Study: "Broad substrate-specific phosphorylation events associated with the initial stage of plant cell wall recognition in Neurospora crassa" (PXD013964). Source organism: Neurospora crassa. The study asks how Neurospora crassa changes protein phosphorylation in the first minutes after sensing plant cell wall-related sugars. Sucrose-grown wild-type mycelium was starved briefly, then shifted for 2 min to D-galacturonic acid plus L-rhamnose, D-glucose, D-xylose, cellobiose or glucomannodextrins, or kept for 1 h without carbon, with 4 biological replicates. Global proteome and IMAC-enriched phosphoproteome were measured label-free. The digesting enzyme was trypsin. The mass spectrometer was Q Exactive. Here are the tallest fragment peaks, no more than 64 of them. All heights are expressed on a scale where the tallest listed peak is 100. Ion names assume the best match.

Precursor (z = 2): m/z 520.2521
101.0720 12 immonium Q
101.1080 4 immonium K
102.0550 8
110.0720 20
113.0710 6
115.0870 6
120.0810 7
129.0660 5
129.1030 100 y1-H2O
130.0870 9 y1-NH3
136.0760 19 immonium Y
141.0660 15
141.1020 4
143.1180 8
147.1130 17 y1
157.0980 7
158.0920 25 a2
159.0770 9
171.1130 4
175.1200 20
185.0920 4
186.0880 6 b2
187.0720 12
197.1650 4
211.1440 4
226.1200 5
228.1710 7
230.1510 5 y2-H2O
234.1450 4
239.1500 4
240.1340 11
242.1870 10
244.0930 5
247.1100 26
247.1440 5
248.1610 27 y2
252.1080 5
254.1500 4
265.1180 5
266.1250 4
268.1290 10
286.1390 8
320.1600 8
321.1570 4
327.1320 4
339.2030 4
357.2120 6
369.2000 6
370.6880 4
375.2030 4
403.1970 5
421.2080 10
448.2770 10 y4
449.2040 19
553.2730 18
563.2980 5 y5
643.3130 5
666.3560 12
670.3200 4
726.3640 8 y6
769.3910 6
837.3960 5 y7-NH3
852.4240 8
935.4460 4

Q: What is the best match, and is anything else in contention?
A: NAQYDSITK - 0.90

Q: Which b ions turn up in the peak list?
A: b2.

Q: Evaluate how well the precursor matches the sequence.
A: Using the theoretical m/z of 520.2564, one obtains an error of -8.2 ppm.